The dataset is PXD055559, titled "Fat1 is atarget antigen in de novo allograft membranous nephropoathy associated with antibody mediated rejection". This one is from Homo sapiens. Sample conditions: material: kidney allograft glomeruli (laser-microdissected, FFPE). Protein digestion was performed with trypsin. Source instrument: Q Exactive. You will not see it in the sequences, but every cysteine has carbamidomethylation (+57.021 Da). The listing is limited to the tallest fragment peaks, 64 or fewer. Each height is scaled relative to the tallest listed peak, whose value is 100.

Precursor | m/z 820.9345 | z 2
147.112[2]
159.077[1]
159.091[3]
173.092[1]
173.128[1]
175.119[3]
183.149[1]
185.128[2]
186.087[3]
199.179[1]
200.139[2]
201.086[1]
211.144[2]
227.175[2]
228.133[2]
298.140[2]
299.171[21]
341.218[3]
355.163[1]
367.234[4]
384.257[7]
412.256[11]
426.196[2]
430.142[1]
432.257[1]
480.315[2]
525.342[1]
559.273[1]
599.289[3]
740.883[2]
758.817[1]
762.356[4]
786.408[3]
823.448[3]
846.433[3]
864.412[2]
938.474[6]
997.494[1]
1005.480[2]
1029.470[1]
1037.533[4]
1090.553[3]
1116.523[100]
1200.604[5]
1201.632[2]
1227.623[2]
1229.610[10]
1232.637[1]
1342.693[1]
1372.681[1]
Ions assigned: 175.119 is y_1+ +R; 599.289 is y_4+ +YNF; 762.356 is y_5+ +Y; 1116.523 is y_8+ +PAW; 1229.610 is y_9+ +L; 1342.693 is y_10+ +L; 185.128 is b_2+ +IA; 299.171 is b_3+ +N; 412.256 is b_4+ +L; 525.342 is b_5+ +L; 183.149 is int LP-CO; 186.087 is int AN; 199.179 is int LL-CO; 200.139 is int NL-CO; 211.144 is int LP; 227.175 is int LL; 228.133 is int NL; 341.218 is int NLL; 159.091 is immonium W
Candidate peptides: {"IANLLPAWYYNFR": "almost certain"}
Modifications: none
Formula: C81H113N19O18
Protein's organism: Homo sapiens
Neutral mass: 1639.854 Da
Order taken from the database: I1-A2, P6-W8, Y10-F12